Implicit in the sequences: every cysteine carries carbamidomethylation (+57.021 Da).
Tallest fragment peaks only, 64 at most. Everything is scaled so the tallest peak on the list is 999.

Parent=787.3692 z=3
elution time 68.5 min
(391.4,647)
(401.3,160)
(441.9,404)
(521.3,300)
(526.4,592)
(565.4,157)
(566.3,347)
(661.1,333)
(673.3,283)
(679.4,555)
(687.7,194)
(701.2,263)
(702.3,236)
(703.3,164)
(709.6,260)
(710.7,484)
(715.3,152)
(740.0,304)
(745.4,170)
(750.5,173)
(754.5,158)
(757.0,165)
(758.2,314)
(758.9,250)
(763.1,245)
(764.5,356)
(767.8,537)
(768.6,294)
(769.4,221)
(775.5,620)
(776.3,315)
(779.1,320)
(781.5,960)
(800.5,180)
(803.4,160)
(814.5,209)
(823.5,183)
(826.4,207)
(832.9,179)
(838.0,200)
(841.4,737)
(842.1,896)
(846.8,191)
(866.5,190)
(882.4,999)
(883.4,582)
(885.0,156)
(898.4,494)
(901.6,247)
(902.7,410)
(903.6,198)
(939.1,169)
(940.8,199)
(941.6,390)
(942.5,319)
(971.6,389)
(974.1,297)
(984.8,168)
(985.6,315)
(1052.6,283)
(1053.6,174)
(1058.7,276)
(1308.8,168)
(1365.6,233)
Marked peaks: 521.3 -> y(5), 781.5 -> y(7) +PY, 391.4 -> y(7)^2, 882.4 -> y(8) +T, 441.9 -> y(8)^2, 1052.6 -> y(10) +GI, 710.7 -> y(14)^2, 767.8 -> y(15)^2 +D, 841.4 -> y(16)^2 +F, 898.4 -> y(17)^2 +I, 971.6 -> y(18)^2 +F, 566.3 -> b(5), 679.4 -> b(6) +I, 826.4 -> b(7) +F, 941.6 -> b(8) +D, 1308.8 -> b(12), 1365.6 -> b(13) +G, 740.0 -> b(14)^2 +I, 401.3 -> b(4)-H2O, 883.4 -> y(8) 13C, 1053.6 -> y(10) 13C
ID: DSSEFIFDGPNVGITPYGGMTR
Reliability: 90%
Other contenders: none in contention
Elemental formula: C104H154N26O35S; Mass error: +2.8 ppm; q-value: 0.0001; From protein: Enoyl-CoA hydratase/isomerase domain-containing protein (Tb11.01.1910, Q383R4); Location: 432-453; Organism: Trypanosoma brucei; Precursor neutral mass: 2359.086 Da; Order not fixed by the main ion series: D1-E4, G9-V12, P16-Y17, G18-R22

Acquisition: The sample derives from Trypanosoma brucei brucei TREU927. Affinity-purified small subunit assembly intermediate of the Trypanosoma brucei mitochondrial ribosome was analysed by LC-MS/MS to inventory mitoribosomal proteins and maturation factors. The inventory supported a cryo-EM structure. No comparison groups are designed. The sample: strain: TREU927; material: affinity-purified mitoribosomal small subunit assembly intermediate. Protease for the digest: trypsin. Data acquired on LTQ Orbitrap Elite. MS2 resolution: low (0.5 m/z tolerance).